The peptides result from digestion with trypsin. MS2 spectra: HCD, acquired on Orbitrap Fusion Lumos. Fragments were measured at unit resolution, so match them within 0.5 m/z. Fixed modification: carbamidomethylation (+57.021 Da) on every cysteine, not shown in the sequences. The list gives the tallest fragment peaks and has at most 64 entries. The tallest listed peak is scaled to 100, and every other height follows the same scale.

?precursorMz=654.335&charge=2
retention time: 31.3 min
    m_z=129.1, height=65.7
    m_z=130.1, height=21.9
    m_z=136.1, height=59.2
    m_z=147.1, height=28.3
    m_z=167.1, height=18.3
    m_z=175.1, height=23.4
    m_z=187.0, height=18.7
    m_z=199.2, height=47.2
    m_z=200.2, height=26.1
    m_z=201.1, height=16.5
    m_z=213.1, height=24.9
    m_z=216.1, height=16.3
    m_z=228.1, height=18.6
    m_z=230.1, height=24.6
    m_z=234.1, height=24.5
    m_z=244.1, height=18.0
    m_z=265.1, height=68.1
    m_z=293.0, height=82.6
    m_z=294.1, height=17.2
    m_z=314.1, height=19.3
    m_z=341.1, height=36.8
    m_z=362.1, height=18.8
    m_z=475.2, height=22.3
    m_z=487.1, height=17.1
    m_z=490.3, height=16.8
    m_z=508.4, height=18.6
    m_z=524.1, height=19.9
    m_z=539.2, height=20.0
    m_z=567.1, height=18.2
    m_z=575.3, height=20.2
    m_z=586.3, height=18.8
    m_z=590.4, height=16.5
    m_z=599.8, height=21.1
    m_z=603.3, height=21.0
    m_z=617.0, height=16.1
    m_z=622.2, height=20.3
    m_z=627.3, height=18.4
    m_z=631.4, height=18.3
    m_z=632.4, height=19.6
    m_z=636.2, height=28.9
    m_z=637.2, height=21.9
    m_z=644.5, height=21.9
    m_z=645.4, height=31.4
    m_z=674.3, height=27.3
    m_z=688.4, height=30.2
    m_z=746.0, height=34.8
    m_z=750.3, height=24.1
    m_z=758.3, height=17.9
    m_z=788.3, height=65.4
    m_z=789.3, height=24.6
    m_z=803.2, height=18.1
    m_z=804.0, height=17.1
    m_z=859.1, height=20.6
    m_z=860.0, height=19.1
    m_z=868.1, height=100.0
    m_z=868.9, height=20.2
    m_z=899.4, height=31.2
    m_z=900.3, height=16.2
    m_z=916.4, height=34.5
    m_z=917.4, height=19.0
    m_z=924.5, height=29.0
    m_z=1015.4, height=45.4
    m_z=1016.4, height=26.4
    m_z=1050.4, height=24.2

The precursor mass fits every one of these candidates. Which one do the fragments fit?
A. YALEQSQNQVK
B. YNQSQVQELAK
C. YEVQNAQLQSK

Final answer: C, YEVQNAQLQSK.

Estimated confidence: secure
Marked peaks:
  129.1 y1-H2O
  147.1 y1
  234.1 y2
  265.1 a2
  293.0 b2
  362.1 y3
  475.2 y4
  508.4 y9++
  603.3 y5
  645.4 precursor-H2O++
  674.3 y6
  788.3 y7
  789.3 y7 M+1
  899.4 y8-NH3
  900.3 y8-NH3 M+1
  916.4 y8
  917.4 y8 M+1
  1015.4 y9
  1016.4 y9 M+1